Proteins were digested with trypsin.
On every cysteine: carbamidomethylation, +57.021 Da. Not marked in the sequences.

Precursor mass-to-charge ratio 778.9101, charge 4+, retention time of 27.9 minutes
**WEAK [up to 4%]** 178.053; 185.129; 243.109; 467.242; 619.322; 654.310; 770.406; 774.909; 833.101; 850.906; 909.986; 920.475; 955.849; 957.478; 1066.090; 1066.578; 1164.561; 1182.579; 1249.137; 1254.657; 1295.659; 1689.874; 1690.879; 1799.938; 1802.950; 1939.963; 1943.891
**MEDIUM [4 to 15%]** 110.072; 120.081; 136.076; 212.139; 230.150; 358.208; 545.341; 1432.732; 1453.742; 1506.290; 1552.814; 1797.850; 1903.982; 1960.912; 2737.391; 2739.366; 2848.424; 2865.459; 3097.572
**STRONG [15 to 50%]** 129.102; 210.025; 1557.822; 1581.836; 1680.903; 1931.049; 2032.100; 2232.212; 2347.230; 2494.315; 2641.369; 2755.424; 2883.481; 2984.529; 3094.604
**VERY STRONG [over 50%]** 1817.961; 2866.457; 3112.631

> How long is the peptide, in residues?
27 residues long.

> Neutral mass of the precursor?
By the relation M = (m/z − 1.00728) × 4, M is 3111.611 Da.

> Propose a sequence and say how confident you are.
1. TKQNFFDTVTLHVGNRPGPLTEDIERK | near certain

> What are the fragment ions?
110.072: immonium H, 120.081: immonium F, 129.102: y1-H2O, 212.139: b2-H2O, 230.150: b2, 243.109: int. QN, 358.208: b3, 545.341: y4, 619.322: b5, 1066.090: y19(2+), 1164.561: b10-H2O, 1182.579: b10, 1295.659: b11, 1432.732: b12, 1506.290: y26(2+), 1581.836: y14, 1680.903: y15, 1799.938: y16-H2O, 1817.961: y16, 1931.049: y17, 2032.100: y18, 2232.212: y20, 2347.230: y21, 2494.315: y22, 2641.369: y23, 2737.391: y24-H2O, 2755.424: y24, 2865.459: y25-H2O, 2866.457: y25-NH3, 2883.481: y25, 3112.631: parent

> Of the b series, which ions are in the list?
b2, b3, b5, b10, b11 and b12.

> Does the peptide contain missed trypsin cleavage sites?
Total missed: 2 (after K2 and R26).

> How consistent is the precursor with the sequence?
From the calculated m/z, 778.9098, an error of +0.4 ppm follows.

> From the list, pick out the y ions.
y4, y14, y15, y16, y17, y18, y19, y20, y21, y22, y23, y24, y25 and y26.